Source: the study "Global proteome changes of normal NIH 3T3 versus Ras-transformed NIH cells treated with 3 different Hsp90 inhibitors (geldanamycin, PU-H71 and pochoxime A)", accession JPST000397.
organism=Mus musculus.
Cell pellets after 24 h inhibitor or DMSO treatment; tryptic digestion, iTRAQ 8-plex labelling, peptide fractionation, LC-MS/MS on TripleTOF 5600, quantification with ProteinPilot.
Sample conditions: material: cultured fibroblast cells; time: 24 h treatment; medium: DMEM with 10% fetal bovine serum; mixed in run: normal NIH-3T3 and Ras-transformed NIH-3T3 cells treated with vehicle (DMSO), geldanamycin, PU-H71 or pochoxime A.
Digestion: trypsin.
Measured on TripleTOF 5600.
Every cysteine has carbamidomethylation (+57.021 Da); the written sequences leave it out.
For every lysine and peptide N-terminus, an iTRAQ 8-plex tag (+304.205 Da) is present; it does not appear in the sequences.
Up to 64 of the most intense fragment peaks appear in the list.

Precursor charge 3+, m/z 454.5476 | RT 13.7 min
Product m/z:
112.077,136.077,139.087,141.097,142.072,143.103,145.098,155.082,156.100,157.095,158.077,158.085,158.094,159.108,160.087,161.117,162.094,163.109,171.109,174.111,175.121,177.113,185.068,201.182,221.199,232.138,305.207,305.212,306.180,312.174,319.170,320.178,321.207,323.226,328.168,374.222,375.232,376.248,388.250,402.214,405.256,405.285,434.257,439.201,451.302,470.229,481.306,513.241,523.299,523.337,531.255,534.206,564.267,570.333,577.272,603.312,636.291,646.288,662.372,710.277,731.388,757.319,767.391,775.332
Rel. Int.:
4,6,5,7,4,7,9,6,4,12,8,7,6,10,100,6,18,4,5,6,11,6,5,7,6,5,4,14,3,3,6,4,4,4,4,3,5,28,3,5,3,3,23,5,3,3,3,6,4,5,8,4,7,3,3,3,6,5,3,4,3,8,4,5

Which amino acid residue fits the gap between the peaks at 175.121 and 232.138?
It works out to 57.017, which fits glycine (G) (residue mass 57.021).

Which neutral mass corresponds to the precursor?
Neutral mass: 1360.621 Da; formula: (m/z − 1.00728) × 3.

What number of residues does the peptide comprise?
A total of 9 residues.

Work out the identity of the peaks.
175.121 [y(1) +R] | 232.138 [y(2) +G] | 319.170 [y(3) +S] | 160.087 [y(3)++] | 710.277 [y(6) +DEM[Oxidation]] | 376.248 [b(1) +A] | 767.391 [b(4) +FED] | 158.094 [y(1)-NH3] | 305.212 [tag ion]

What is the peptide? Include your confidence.
AFEDEM[Oxidation]SGR, 99%

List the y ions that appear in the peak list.
y1, y2, y3 and y6.

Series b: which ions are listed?
b1 and b4.

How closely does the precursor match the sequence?
The computed m/z is 454.5485; the error is therefore -1.9 ppm.